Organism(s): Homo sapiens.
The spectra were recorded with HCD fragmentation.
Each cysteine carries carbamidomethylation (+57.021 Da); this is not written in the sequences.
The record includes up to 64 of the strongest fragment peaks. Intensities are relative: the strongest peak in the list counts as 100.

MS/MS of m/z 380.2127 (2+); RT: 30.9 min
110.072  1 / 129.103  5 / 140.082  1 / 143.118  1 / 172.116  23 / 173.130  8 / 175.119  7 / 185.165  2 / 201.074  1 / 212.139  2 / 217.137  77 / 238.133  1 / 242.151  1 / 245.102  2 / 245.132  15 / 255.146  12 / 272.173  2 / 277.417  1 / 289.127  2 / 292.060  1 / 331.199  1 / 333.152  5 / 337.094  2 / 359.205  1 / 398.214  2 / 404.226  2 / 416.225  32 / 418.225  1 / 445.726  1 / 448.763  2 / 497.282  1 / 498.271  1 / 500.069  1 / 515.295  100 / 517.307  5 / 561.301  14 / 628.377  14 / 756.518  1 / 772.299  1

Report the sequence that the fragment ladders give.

The precursor has m/z 380.2127 and charge 2+, which gives a neutral mass of 758.411 Da.

y series (read from the C-terminus; start 19.018, water plus a proton):
y1 175.119: +156.101 = R
y2 272.173: +97.054 = P
y3 359.205: +87.032 = S
y4 416.225: +57.020 = G
y5 515.295: +99.070 = V
y6 628.377: +113.082 = L/I
Spacing between the final y ion and MH+: 131.04 = M

The matched peptide reads MIVGSPR and has a calculated mass of 758.411 Da. Note that the steps do not separate L from I.

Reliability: 0.99
Identified fragments: y1 at 175.119, a2 at 217.137, b2 at 245.132, y2-17 at 255.146, y2 at 272.173, y3 at 359.205, y4-18 at 398.214, y4 at 416.225, y5-18 at 497.282, y5-17 at 498.271, y5 at 515.295, y6 at 628.377